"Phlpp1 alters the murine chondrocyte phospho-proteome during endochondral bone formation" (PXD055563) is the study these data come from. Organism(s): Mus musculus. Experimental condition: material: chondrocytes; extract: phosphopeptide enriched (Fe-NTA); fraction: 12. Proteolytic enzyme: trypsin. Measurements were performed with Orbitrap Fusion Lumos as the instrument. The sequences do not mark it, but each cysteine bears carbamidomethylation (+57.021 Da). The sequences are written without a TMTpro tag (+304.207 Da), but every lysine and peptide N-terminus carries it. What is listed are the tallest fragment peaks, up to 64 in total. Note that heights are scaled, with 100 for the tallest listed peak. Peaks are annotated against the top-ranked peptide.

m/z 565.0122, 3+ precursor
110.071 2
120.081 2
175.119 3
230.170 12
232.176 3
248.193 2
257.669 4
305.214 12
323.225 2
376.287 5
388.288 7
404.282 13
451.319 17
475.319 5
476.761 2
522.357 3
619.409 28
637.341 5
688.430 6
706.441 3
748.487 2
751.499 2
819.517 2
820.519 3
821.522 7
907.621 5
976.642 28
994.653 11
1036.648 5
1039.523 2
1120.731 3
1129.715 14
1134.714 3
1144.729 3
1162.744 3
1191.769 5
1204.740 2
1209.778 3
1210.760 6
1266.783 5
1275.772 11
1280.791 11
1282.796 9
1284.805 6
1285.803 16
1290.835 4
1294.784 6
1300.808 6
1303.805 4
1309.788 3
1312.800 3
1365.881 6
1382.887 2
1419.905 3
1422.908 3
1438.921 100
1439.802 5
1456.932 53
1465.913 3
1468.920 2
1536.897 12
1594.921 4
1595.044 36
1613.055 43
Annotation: cleaved tag (305.214); a1+ (376.287); b1+ (404.282); y1+ (451.319); b2+ (475.319); y2+ (522.357); y3+ (619.409); y4-H3PO4+ (688.430); b3+ (907.621); b4-H3PO4+ (976.642); y5-H3PO4+ (1120.731); b6-H3PO4+ (1144.729); y6-H3PO4+ (1191.769)
First choice: VAKS[+79.9663]PAK - very high, 99%
PTMs: phosphorylation on S4
Calculated monoisotopic mass: 1692.0157 Da
Explained intensity: 22%
Cleavages seen: 6 of 6